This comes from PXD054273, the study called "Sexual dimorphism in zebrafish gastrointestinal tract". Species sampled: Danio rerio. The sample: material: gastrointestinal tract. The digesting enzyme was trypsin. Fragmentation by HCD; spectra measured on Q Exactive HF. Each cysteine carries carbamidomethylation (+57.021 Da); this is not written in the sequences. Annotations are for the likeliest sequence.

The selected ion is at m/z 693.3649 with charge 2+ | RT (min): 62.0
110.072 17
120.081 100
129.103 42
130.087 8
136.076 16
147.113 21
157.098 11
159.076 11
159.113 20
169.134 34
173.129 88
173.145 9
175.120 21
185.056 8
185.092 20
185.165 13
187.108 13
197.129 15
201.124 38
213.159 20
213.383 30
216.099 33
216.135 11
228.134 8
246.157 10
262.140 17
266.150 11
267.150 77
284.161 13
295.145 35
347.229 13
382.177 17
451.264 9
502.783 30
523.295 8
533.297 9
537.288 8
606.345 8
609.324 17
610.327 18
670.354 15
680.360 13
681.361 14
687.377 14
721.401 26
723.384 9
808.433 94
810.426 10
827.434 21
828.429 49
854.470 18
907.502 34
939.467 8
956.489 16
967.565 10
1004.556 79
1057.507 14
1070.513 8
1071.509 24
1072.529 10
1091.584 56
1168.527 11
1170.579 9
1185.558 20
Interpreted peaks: {"y1+": 175.120, "y3+": 451.264, "y6+": 721.401, "y7+": 808.433, "y8+": 907.502, "y9+": 1004.556, "y9++": 502.783, "y10+": 1091.584, "b2+": 295.145, "b3+": 382.177, "y10-H2O++": 537.288, "a2+": 267.150, "internal SP-CO": 157.098, "internal VS-CO": 159.113, "internal PV-CO": 169.134, "internal SP": 185.092, "internal VS": 187.108, "internal PV": 197.129, "internal SPV-H2O": 266.150, "internal SPV": 284.161, "F immonium": 120.081, "Y immonium": 136.076}
Candidate sequences:
* FFSPVSGNVYIR 0.99
Elemental formula: C66H96N16O17; Theoretical neutral mass: 1384.7139 Da; Intensity explained: 50%; Protein's organism: Danio rerio; Order taken from the database: G7-V9, Y10-I11